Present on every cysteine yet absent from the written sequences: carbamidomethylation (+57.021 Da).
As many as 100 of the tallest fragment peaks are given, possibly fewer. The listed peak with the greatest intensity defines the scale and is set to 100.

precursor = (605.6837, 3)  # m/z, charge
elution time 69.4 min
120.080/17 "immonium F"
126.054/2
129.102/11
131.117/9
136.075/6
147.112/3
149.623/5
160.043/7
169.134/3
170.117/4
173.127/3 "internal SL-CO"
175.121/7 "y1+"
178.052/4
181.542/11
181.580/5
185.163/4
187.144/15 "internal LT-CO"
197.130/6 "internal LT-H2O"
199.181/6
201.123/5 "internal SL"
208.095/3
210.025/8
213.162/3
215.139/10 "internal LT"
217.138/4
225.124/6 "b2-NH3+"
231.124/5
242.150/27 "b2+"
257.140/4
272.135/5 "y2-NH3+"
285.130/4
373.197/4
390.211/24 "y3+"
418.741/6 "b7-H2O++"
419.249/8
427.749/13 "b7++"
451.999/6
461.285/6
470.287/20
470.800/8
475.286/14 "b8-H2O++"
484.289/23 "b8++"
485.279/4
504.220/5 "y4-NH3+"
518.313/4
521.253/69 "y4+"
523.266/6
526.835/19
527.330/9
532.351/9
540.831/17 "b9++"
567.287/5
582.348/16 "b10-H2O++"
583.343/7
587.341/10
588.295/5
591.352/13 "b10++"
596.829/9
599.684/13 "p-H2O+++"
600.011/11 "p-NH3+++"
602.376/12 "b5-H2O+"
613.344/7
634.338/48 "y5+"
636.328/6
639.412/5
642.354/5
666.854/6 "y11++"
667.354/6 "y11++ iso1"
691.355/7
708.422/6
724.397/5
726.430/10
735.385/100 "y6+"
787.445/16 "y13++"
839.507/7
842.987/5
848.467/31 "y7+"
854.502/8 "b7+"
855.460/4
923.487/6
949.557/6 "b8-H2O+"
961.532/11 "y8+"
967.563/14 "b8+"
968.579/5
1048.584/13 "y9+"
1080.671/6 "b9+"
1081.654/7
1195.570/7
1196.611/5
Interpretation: LQLKHFSLLTIMTNR
Estimated probability: 99%
Modifications: none
Monoisotopic mass: 1814.0237 Da
Precursor error: +3.1 ppm
Explained intensity: 63%
Bonds covered: 10 of 14
Organism: Bos taurus
Precursor neutral mass: 1814.029 Da
Stretches of unproven order: L1-Q2, L3-K4, H5-F6, T13-N14

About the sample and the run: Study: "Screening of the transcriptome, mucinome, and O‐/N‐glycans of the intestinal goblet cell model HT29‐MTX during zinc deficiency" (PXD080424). Organism of origin: Homo sapiens. The digesting enzyme was trypsin. Instrument: Orbitrap Eclipse (fragmentation by HCD).